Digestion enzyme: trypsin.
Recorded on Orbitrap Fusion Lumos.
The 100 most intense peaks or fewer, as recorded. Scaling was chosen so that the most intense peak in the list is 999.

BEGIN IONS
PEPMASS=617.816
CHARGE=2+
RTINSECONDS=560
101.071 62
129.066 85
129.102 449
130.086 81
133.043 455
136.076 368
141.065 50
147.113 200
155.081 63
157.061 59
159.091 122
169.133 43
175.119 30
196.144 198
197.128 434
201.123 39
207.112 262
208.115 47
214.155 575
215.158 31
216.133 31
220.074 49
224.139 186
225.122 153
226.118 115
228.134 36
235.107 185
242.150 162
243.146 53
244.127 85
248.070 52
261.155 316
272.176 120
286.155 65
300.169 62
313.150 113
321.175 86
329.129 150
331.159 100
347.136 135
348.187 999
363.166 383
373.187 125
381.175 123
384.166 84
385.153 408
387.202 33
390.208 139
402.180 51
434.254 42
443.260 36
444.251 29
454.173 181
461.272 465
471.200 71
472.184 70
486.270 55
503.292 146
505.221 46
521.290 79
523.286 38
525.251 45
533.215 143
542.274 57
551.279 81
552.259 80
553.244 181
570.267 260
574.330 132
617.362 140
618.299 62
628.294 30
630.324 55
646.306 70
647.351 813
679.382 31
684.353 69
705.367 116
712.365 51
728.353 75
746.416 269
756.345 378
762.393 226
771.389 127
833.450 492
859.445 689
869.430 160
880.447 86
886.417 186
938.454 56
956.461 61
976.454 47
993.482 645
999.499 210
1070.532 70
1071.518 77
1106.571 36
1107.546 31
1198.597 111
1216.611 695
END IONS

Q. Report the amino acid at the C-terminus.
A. Lysine (K).

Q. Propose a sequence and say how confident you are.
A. QLC(+57.02)SVWISNK 0.99

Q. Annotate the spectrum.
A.
y3	348.19
y5	647.35
y8	993.48
a2	214.16
y7	833.45
y4	461.27
imm(C(cam))	133.04
y1-H2O	129.10
b3-NH3	385.15
b6-H2O	756.35
y2	261.16
y6	746.42
b5-H2O	570.27
y1	147.11
b2-H2O	224.14
b2	242.15
b7-H2O	869.43
b2-NH3	225.12
C(+57.02)SV-H2O internal	329.13
C(+57.02)SVW internal	533.22
C(+57.02)SV internal	347.14
SVW internal	373.19
imm(W)	159.09
WI-CO internal	272.18
y3-NH3	331.16
y2-NH3	244.13
b3-H2O	384.17
y1-NH3	130.09
b4-H2O	471.20
b4-NH3	472.18
VW internal	286.16
a1	101.07
WI internal	300.17
b8-H2O	956.46
SVWI internal	486.27
y5-NH3	630.32
y2-H2O	243.15
C(+57.02)S internal	248.07
b3	402.18
C(+57.02)S-CO internal	220.07
y8-NH3	976.45
IS internal	201.12
y4-H2O	443.26
y9	1106.57
WIS internal	387.20
a2 isotope	215.16
Likely co-fragmented peptide: LNSKPGPEGLPGMALGASR/3 at m/z 618.00, with y1 175.12, b2 228.13, y4 390.21, y5 503.29, y6 574.33, y7 705.37, y8 762.39, y9 859.45, b9 880.45